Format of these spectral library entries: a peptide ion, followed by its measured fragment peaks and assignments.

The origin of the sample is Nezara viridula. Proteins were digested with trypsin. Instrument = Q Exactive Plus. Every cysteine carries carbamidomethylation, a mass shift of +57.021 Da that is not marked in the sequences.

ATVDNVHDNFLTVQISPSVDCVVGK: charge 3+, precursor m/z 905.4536
197.128 = 6
201.123 = 13 <int. TV>
204.134 = 13 <y2>
207.112 = 18
214.155 = 6
228.134 = 16 <int. VQ>
235.107 = 14
244.165 = 24 <a3>
263.102 = 6
311.171 = 7 <int. TVQ-H2O>
329.182 = 17 <int. TVQ>
350.135 = 18
399.187 = 7 <int. PSVD>
429.244 = 7
480.744 = 24 <y9++>
487.168 = 8
524.260 = 8 <y10++>
543.256 = 8
557.251 = 9 <b10++>
558.200 = 10
562.307 = 11 <y5>
599.796 = 7
613.793 = 6 <b11++>
629.242 = 8
646.312 = 9
646.800 = 8
655.311 = 40 <b12-H2O++>
658.284 = 6 <int. PSVDCV>
664.318 = 17 <b12++>
677.328 = 14 <y6>
691.353 = 8
704.848 = 15 <b13-H2O++>
705.345 = 16 <b13-NH3++>
727.310 = 6
745.322 = 6
757.350 = 8
768.870 = 9 <b14-H2O++>
834.416 = 7 <b15++>
844.384 = 9
863.431 = 10 <y8>
919.401 = 9
942.456 = 6
960.481 = 93 <y9>
966.427 = 9 <b9>
968.392 = 6
989.479 = 8
990.485 = 12
1038.455 = 7
1047.513 = 100 <y10>
1060.486 = 8
1067.457 = 6
1076.506 = 19
1077.514 = 28
1113.496 = 34 <b10>
1160.599 = 40 <y11>
1226.576 = 30 <b11>
1271.638 = 19 <y23++>
1283.607 = 7
1288.668 = 15 <y12>
1309.619 = 34 <b12-H2O>
1327.636 = 13 <b12>
1408.686 = 18 <b13-H2O>
1426.691 = 14 <b13>
1554.747 = 14 <b14>
Estimated confidence: firm

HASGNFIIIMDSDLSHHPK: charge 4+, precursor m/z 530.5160
147.113 = 10 <y1>
169.133 = 8
173.129 = 16 <int. LS-CO>
187.144 = 9
191.085 = 3
197.129 = 2
199.180 = 37 <int. II-CO>
201.124 = 7 <int. LS>
204.135 = 2
209.103 = 15 <b2>
215.139 = 7
217.137 = 11 <int. IM-CO>
226.155 = 4 <y2-H2O>
227.175 = 20 <int. II>
244.165 = 28 <y2>
245.131 = 3 <int. IM>
268.166 = 8
275.125 = 4 <int. HH>
317.219 = 10
341.670 = 2
356.273 = 3
362.158 = 3 <int. SHH>
364.179 = 4 <b7++>
381.225 = 9 <y3>
413.224 = 3
460.734 = 8 <y8++>
467.198 = 44 <b5>
514.276 = 4
518.246 = 3 <y9++>
518.750 = 7
520.266 = 3
526.722 = 15
574.761 = 4 <y10-H2O++>
583.264 = 14
583.767 = 40 <y10++>
586.272 = 16 <a6>
596.255 = 6 <b6-H2O>
597.247 = 9 <b6-NH3>
605.317 = 10 <y5>
614.268 = 100 <b6>
639.812 = 7
640.307 = 34 <y11++>
664.299 = 2
674.307 = 11
690.334 = 3
696.851 = 31 <y12++>
699.359 = 3 <a7>
718.404 = 8 <y6>
719.399 = 2
725.847 = 2
727.350 = 26 <b7>
792.331 = 4
821.369 = 13
833.440 = 3
840.439 = 4 <b8>
892.408 = 16
920.461 = 13 <y8>
923.373 = 11
1035.483 = 20 <y9>
1052.439 = 19
1165.539 = 8
1166.523 = 27 <y10>
1168.567 = 3
1169.544 = 3
Estimated confidence: firm

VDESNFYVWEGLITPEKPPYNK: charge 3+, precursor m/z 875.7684
186.076 = 58
187.107 = 24 <a2>
204.086 = 55
215.102 = 57 <b2>
245.077 = 18 <int. DE>
261.155 = 6 <y2>
300.155 = 5 <int. EGL>
313.114 = 5
316.129 = 6 <int. WE>
344.145 = 16 <b3>
349.151 = 8 <int. SNF>
355.198 = 15 <int. PEK>
373.151 = 5 <int. WEG>
438.236 = 6 <y7++>
486.761 = 19 <y8++>
490.228 = 6
510.182 = 6
522.278 = 6
533.307 = 9
537.284 = 14 <y9++>
545.225 = 6 <b5>
551.320 = 49
593.219 = 7
618.324 = 98 <y5>
623.814 = 7
647.266 = 7
675.262 = 6 <b6-NH3>
678.886 = 6 <y12++>
743.404 = 7 <y13++>
746.423 = 9 <y6>
790.772 = 8
818.473 = 14
828.447 = 6
836.445 = 30 <y14++>
838.326 = 6 <b7-NH3>
885.975 = 15 <y15++>
913.439 = 15
967.514 = 25 <y16++>
968.008 = 35 <y16++ iso1>
972.333 = 6
972.514 = 100 <y8>
1041.039 = 5 <y17++>
1041.565 = 7
1042.054 = 8
1043.549 = 53
1048.457 = 6
1073.561 = 74 <y9>
1141.560 = 8
1142.081 = 18
1156.635 = 8
1186.633 = 35 <y10>
1207.089 = 6
1246.628 = 66
1255.704 = 7
1263.609 = 13 <y21++>
1275.566 = 22
1356.756 = 28 <y12>
1359.722 = 21
1458.774 = 5
1485.798 = 15 <y13>
1487.745 = 6
1671.873 = 21 <y14>
1672.896 = 22
2037.989 = 5
Estimated confidence: firm